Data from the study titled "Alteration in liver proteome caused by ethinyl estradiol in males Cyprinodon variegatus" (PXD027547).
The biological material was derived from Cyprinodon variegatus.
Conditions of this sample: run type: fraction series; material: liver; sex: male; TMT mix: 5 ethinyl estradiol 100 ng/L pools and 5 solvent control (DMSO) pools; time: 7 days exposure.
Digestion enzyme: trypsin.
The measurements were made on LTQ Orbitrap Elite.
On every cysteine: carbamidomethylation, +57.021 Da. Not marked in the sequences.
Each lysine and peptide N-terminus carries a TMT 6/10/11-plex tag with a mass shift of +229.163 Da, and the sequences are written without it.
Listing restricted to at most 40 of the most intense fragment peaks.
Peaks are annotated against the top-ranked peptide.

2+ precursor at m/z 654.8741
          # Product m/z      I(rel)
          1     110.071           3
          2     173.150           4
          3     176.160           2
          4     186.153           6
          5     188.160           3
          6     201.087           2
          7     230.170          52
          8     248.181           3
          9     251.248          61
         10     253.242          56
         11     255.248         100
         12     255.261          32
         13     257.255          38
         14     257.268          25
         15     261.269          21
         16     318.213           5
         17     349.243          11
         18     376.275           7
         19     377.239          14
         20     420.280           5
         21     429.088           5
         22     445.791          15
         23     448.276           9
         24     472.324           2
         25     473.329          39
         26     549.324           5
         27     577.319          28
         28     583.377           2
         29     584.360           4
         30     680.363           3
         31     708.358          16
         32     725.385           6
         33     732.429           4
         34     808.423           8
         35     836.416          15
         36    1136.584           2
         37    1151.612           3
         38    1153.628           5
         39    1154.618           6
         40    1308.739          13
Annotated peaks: {"cleaved tag": 230.17, "a1": 349.24, "y1": 376.28, "b1": 377.24, "a2": 420.28, "b2": 448.28, "y2": 473.33, "a3": 549.32, "b3": 577.32, "y3-H2O": 583.38, "y3-NH3": 584.36, "a4": 680.36, "b4": 708.36, "y4": 732.43, "a5": 808.42, "b5": 836.42, "p": 1308.74}
Shortlist:
1) FAEMQPK (confidence 99%)
Mods: only the fixed ones
Elemental formula: C54[13C]8H99N11[15N]2O15S
Theoretical neutral mass: 1307.7313 Da
Precursor mass error: +1.8 ppm
Intensity explained: 37%
Cleavages seen: 6 of 6
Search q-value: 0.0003
Source protein: Eukaryotic translation elongation factor 1 gamma (A0A3Q2GQB4)
Organism: Cyprinodon variegatus
Measured neutral mass: 1307.734 Da
Stretches of unproven order: none